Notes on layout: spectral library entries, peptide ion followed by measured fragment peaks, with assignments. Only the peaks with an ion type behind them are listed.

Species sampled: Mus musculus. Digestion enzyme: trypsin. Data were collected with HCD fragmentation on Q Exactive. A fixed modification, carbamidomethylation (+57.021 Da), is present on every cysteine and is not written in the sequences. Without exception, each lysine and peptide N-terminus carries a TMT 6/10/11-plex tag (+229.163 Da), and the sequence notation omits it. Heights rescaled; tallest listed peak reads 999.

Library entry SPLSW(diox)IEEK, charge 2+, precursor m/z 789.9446
#1 230.17   999 cleaved tag
#2 289.21   190 a1
#3 298.18   22 PLS internal
#4 317.20   320 b1
#5 376.28   320 y1
#6 419.19   20 LSW(diox) internal
#7 487.31   28 y2-H2O
#8 499.34   31 a3
#9 505.32   147 y2
#10 516.25   39 PLSW(diox) internal
#11 527.34   44 b3
#12 614.37   26 b4
#13 616.35   34 y3-H2O
#14 634.36   117 y3
#15 747.44   43 y4
#16 780.94   20 precursor-H2O(2+)
#17 804.45   19 a5
#18 832.44   75 b5
#19 945.53   47 b6
#20 948.49   80 y5-NH3
#21 1052.55   67 y6
#22 1074.57   23 b7
#23 1262.68   101 y8
Confidence in the match: fairly high, 90%